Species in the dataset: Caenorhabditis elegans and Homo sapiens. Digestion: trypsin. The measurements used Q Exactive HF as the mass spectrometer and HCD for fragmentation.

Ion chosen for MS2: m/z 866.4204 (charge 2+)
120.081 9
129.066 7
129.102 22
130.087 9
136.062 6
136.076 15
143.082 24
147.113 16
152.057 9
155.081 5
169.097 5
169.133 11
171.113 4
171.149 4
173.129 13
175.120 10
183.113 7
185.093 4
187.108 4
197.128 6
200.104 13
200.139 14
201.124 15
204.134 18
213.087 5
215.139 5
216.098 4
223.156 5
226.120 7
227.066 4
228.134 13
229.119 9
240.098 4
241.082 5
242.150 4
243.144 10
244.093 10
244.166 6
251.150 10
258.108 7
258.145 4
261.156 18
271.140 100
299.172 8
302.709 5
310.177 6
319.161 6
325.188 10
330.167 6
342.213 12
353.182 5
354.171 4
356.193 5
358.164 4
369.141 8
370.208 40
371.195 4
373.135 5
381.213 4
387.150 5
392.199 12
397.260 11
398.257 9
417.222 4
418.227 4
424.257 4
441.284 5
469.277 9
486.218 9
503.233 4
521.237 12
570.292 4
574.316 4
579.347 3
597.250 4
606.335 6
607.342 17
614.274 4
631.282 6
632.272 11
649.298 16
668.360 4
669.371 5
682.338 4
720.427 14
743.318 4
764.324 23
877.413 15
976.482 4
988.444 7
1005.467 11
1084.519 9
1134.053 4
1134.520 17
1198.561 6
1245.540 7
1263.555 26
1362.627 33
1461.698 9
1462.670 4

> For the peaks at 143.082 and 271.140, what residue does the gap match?
Observed difference: 128.058. Matching residue: glutamine (Q). Residue mass: 128.059.

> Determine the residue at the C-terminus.
Residue: lysine (K).

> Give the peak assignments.
b3 at 271.140 | b4 at 370.208 | y11 at 1362.627 | y10 at 1263.555 | b2 at 143.082 | y6 at 764.324 | y1-H2O at 129.102 | y2 at 261.156 | y9 at 1134.520 | y1 at 147.113 | y5 at 649.298 | int. VE-CO at 201.124 | y7 at 877.413 | int. QV-CO at 200.139 | int. QV at 228.134 | int. AQ at 200.104 | y4 at 521.237 | a4 at 342.213 | y3 at 392.199 | y10^2 at 632.272 | y8 at 1005.467 | int. DQ at 244.093 | a3 at 243.144 | int. VEEQ at 486.218 | int. VE at 229.119 | y12 at 1461.698 | y1-NH3 at 130.087 | b5 at 469.277 | int. AQV at 299.172 | int. EEQ-H2O at 369.141 | int. EQ at 258.108 | y10-H2O at 1245.540 | y8-NH3 at 988.444 | y5-H2O at 631.282 | int. EEQ at 387.150 | b4-NH3 at 353.182 | a5 at 441.284 | int. DQE at 373.135 | int. EQ-H2O at 240.098 | int. QI at 242.150 | int. VEE at 358.164 | int. EQI at 371.195 | int. DQ-CO at 216.098 | y8^2 at 503.233

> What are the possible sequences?
- AAQVVEEQIDQEMNK (high)

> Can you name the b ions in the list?
b2, b3, b4 and b5.